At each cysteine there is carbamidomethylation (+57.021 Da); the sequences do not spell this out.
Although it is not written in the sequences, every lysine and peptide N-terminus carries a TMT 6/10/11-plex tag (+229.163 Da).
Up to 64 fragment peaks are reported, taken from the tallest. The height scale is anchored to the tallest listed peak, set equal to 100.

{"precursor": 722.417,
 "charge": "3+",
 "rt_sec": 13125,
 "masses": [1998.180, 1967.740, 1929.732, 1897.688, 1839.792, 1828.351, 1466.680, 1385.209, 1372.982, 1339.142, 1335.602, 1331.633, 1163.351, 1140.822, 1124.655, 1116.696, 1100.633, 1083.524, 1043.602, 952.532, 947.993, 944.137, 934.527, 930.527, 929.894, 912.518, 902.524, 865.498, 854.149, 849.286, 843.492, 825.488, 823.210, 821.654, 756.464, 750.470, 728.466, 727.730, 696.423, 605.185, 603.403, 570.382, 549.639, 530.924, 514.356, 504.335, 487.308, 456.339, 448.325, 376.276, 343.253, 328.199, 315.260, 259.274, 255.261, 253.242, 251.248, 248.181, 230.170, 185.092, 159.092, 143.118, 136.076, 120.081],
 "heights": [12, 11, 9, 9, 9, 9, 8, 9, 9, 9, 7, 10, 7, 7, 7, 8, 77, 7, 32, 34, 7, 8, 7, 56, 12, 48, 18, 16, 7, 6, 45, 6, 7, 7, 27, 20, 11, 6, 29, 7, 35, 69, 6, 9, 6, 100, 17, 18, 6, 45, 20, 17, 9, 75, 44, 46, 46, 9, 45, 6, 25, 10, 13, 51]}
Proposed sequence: LLNWSSLGISDFVQK
Match probability: 99%
Next best: none in contention
Formula: C95[13C]8H163N21[15N]2O27; Share of listed intensity explained: 59%; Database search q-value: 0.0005; Precursor neutral mass: 2164.229 Da; Order taken from the database: none
Fragment assignments:
m/z 120.081: imm F
m/z 159.092: imm W
m/z 230.170: tag ion
m/z 315.260: a1
m/z 343.253: b1
m/z 376.276: y1
m/z 456.339: b2
m/z 487.308: y2-17
m/z 504.335: y2
m/z 570.382: b3
m/z 603.403: y3
m/z 728.466: a4
m/z 750.470: y4
m/z 756.464: b4
m/z 825.488: b5-18
m/z 843.492: b5
m/z 865.498: y5
m/z 912.518: b6-18
m/z 930.527: b6
m/z 934.527: y6-18
m/z 952.532: y6
m/z 1043.602: b7
m/z 1100.633: b8

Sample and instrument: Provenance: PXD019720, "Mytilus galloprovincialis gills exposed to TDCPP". Derived from Mytilus galloprovincialis. The proteins were cleaved with trypsin. Which instrument? LTQ Orbitrap Elite.